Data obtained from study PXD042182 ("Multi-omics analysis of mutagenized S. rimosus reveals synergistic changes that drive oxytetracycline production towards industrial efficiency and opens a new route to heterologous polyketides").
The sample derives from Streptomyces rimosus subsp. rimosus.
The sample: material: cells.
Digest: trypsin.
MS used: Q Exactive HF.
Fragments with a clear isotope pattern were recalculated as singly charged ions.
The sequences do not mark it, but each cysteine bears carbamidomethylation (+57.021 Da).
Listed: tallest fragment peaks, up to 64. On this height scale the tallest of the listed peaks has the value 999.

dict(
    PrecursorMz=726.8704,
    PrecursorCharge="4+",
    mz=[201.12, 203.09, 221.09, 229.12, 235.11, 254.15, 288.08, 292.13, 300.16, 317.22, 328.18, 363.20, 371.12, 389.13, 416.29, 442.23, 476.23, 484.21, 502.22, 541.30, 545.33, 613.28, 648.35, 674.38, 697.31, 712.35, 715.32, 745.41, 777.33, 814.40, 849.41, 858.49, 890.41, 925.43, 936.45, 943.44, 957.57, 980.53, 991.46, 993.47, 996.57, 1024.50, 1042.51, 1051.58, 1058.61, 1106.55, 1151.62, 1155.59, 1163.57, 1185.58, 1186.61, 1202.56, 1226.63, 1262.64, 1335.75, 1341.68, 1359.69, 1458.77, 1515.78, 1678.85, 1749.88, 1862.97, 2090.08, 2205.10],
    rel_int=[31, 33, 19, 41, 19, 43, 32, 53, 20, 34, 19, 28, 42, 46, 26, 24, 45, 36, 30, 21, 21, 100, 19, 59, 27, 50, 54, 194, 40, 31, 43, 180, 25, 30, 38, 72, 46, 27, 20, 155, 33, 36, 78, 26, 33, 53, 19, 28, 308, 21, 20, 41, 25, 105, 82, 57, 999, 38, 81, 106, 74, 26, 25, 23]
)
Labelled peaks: int. VE-28 201.12; int. YG 221.09; int. VE 229.12; int. AY 235.11; int. GVP 254.15; b3 288.08; int. AYG 292.13; b4-18 371.12; b4 389.13; y3 476.23; b5-18 484.21; b5 502.22; y4 613.28; b8-18 697.31; y5 712.35; b8 715.32; b9 814.40; y6 849.41; b10-18 925.43; y7 936.45; b10 943.44; y8 993.47; b11-18 1024.50; b11 1042.51; y9 1106.55; b12 1155.59; y10 1163.57; b13 1226.63; y11 1262.64; y12-18 1341.68; y12 1359.69; y13 1458.77; y14 1515.78; y15 1678.85; y16 1749.88; y17 1862.97
Peptide: DGDTLGGVVEVLAYGVPVGLGSHVHWDR
Match confidence: very high
Modified residues: none | Molecular formula: C130H198N36O40 | Bond coverage: 21 of 27 | Organism: Streptomyces rimosus | Observed mass: 2903.452 Da | Stretches of unproven order: D1-D3, G6-V8, W26-R28